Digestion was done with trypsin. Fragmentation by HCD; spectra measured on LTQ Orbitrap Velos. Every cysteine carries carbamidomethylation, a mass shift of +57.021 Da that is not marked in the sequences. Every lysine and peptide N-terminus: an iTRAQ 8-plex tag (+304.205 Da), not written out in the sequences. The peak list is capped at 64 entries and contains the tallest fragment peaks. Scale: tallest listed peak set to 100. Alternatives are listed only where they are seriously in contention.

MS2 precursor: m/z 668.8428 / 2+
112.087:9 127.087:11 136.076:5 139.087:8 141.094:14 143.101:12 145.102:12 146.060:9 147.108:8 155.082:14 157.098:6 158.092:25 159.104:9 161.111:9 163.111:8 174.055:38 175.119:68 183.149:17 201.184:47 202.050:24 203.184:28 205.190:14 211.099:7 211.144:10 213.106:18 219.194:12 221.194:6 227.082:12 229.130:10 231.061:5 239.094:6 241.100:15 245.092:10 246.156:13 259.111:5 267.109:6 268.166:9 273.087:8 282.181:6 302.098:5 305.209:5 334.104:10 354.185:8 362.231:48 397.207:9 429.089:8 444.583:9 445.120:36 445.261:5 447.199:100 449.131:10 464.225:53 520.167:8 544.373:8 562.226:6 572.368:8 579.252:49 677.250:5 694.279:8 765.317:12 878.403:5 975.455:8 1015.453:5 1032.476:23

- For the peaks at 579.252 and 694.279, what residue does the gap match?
  Peak-to-peak difference 115.027; matches aspartate (D), residue mass 115.027.

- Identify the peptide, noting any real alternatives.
  GPLADDW(+31.99)AR (prob. 0.90)

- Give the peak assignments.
  447.199 = y3-NH3, 175.119 = y1, 464.225 = y3, 579.252 = y4, 362.231 = b1, 158.092 = y1-NH3, 183.149 = int(PL-CO), 246.156 = y2, 765.317 = y6, 334.104 = int(DW(+31.99)), 449.131 = int(DDW(+31.99)), 229.130 = y2-NH3, 211.144 = int(PL), 397.207 = int(PLAD), 112.087 = Imm-R-NH3, 520.167 = int(ADDW(+31.99)), 544.373 = a3, 975.455 = y8, 572.368 = b3, 694.279 = y5, 282.181 = int(PLA), 562.226 = y4-NH3, 231.061 = int(DD), 302.098 = int(ADD), 305.209 = cleaved tag, 878.403 = y7, 677.250 = y5-NH3

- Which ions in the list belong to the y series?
  y1, y2, y3, y4, y5, y6, y7 and y8.

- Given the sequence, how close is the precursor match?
  Calculated m/z: 668.8436; error: -1.1 ppm.